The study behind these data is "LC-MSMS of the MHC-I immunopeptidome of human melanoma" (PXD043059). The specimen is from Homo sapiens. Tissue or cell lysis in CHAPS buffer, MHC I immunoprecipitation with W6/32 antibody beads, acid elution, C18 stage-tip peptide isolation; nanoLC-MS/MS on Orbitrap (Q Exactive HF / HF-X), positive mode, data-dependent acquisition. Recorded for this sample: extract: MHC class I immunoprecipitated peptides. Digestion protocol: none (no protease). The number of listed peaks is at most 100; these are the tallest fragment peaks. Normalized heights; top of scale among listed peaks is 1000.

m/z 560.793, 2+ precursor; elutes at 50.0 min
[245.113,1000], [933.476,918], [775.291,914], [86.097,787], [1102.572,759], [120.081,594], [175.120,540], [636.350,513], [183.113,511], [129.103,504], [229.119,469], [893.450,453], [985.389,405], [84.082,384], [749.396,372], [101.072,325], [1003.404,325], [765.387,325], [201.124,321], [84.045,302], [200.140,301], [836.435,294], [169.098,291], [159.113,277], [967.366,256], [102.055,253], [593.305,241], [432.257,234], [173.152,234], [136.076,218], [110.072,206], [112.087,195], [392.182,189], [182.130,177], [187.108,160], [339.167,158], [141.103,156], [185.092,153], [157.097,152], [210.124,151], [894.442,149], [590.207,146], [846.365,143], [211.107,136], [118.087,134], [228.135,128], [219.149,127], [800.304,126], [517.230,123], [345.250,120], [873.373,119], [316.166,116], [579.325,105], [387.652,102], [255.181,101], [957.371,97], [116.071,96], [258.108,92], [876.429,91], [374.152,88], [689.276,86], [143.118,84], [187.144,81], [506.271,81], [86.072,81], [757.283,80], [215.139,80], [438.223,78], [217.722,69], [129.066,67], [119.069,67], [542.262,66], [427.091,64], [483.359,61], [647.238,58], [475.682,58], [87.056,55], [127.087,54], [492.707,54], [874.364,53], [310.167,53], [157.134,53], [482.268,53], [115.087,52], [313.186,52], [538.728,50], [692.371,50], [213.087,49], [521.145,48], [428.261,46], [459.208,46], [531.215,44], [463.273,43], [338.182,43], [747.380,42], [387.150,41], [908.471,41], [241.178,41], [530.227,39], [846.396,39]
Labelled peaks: 84.045 imm(E-H2O), 86.097 imm(L/I), 101.072 a1+, 102.055 imm(E), 112.087 imm(R-NH3), 120.081 imm(F), 175.120 y1+, 200.140 a2+, 210.124 b2-H2O+, 211.107 b2-NH3+, 228.135 b2+, 310.167 y6-NH3++, 338.182 b3-H2O+, 339.167 b3-NH3+, 432.257 y4+, 438.223 y8-H2O++, 542.262 b5+, 579.325 y5+, 636.350 y6+, 747.380 y7-H2O+, 765.387 y7+, 876.429 y8-NH3+, 893.450 y8+
Rank 1: QVQEGFGSLR
Conf.: high, 99%
Intensity explained: 30%; Cleavages seen: 6 of 9; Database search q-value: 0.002; From protein: SAC3 domain-containing protein 1 (SAC3D1, A6NKF1); Protein positions: 203-212; Species: Homo sapiens; Neutral mass: 1119.571 Da; Order not fixed by the main ion series: Q1-V2, G7-L9